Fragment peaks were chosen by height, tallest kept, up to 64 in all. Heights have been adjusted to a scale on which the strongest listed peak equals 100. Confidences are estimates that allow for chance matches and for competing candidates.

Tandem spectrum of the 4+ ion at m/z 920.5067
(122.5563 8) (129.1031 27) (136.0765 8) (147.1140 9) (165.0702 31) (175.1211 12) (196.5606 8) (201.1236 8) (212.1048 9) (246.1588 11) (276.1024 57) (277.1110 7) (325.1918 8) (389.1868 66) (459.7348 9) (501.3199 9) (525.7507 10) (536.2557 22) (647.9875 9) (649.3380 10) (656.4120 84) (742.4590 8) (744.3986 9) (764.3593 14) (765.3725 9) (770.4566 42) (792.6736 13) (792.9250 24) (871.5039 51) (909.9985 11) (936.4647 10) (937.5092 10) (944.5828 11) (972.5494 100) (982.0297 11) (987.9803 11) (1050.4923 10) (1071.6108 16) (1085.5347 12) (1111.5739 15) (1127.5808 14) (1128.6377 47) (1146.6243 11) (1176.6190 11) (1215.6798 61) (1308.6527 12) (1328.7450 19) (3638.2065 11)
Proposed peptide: M[+15.9949]QLFLDTANVEEIKKAYALGVISGVTTNPSLIAR, confident
Molecular formula: C164H272N42O51S; Theoretical neutral mass: 3677.9702 Da; Mass error: +7.5 ppm; Share of listed intensity explained: 66%; Bond coverage: 17 of 33; Measured neutral mass: 3677.998 Da; Residues the ladder does not order: M1-Q2, T7-A8, V10-V21, P29-I32
Peak labels: [(972.5494, "y9"), (656.4120, "y6"), (389.1868, "b3"), (1215.6798, "y12"), (276.1024, "b2"), (871.5039, "y8"), (1128.6377, "y11"), (770.4566, "y7"), (536.2557, "b4"), (1328.7450, "y13"), (1071.6108, "y10"), (764.3593, "b6"), (175.1211, "y1"), (246.1588, "y2"), (1050.4923, "b9"), (649.3380, "b5"), (936.4647, "b8"), (212.1048, "b2-CH4SO"), (136.0765, "imm Y"), (201.1236, "int IS")]

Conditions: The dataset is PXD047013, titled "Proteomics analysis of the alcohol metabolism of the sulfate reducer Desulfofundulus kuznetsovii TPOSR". The sample comes from Desulfofundulus sp. TPOSR. Experimental condition: strain: TPOSR (DSM 110707); genome: GCF_011393055.1; material: cells; treatment: lactate (20 mM) as electron donor; time: mid-exponential phase. Digestion enzyme: trypsin. Recorded with HCD fragmentation (instrument: Orbitrap Exploris 480).